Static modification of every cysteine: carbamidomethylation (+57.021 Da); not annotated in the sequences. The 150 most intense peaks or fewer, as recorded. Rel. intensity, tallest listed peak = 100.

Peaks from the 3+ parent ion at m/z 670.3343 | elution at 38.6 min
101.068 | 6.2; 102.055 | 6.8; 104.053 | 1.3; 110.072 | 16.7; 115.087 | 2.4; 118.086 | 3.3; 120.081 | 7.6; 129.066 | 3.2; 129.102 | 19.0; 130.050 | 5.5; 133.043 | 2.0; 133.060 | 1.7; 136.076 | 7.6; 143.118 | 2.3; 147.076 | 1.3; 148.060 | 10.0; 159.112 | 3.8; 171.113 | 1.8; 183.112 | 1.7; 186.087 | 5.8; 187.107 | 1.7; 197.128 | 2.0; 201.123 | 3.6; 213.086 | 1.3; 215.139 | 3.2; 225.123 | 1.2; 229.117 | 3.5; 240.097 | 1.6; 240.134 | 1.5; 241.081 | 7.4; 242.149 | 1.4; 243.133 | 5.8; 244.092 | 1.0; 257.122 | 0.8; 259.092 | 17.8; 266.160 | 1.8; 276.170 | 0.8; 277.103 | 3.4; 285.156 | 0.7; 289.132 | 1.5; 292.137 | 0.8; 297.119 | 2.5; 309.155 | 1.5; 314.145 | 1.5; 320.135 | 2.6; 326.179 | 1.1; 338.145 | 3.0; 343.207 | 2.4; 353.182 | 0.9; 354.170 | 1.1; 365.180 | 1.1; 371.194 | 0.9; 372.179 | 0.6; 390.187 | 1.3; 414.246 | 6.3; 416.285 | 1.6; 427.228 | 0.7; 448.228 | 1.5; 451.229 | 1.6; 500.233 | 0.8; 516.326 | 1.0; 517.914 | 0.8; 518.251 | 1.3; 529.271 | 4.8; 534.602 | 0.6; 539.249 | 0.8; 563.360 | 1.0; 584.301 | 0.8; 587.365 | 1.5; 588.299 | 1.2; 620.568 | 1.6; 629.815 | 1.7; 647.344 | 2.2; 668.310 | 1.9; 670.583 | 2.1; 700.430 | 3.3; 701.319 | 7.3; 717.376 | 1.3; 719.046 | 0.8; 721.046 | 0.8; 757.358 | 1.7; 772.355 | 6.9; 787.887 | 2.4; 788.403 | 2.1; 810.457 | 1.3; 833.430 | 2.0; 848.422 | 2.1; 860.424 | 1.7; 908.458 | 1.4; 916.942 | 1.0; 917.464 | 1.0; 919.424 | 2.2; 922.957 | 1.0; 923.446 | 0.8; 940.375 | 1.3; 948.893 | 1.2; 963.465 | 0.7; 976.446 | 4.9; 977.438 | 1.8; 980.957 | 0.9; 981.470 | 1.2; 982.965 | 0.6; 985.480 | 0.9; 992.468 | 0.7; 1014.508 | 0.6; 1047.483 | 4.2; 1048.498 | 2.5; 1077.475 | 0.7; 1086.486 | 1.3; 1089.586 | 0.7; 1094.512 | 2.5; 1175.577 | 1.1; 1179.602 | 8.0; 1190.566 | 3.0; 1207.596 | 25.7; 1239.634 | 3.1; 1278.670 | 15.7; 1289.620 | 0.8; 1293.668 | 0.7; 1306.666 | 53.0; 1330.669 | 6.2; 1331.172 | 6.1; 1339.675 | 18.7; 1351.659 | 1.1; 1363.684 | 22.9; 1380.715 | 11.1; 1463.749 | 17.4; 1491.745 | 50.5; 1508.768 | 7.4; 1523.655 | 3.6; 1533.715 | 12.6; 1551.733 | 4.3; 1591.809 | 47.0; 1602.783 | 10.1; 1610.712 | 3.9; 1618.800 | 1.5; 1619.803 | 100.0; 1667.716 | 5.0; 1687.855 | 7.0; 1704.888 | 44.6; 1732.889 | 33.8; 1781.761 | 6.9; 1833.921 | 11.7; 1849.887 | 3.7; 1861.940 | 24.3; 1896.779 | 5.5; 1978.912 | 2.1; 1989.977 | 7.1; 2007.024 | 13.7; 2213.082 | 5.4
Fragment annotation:
y1 +E	148.060
y2 +E	277.103
y3 +L	390.187
b10	1094.512
b11 +L	1207.596
b12 +V	1306.666
b13 +G	1363.684
b14 +Q	1491.745
b15 +Q	1619.803
b16 +L	1732.889
b17 +E	1861.940
y1-H2O	130.050
y2-H2O	259.092
y3-H2O	372.179
y4-H2O	500.233
b6-H2O	788.403
b10-NH3++	539.249
b11-NH3	1190.566
b15-NH3	1602.783
b17-NH3++	922.957
a11	1179.602
a12	1278.670
a14	1463.749
a15	1591.809
a16	1704.888
internal GL-CO	143.118
internal GL	171.113
internal GQ	186.087
internal LE-CO	215.139
internal LE-H2O	225.123
internal QL	242.149
internal LE	243.133
internal QQ	257.122
internal VGQ	285.156
internal GQQ	314.145
internal QLE-H2O	353.182
internal QLE	371.194
internal GQQL	427.228
immonium E	102.055
immonium C(cam)	133.043
immonium Y	136.076
Likeliest peptide: YARVCRSGSGLVGQQLEE
Probability correct: 99%
PTMs: only the fixed ones; Elemental formula: C83H137N27O29S; Error: +0.7 ppm; Intensity explained: 60%; Cleavages seen: 8 of 17; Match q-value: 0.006; Source protein: Clusterin (Clu, Q06890); Location: 124-141; Order taken from the database: Y1-G10

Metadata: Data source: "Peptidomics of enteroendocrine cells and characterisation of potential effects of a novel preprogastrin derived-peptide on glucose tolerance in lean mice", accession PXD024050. The analysed material came from Mus musculus. Which protease was used? None; the peptides were measured undigested. MS used: Q Exactive.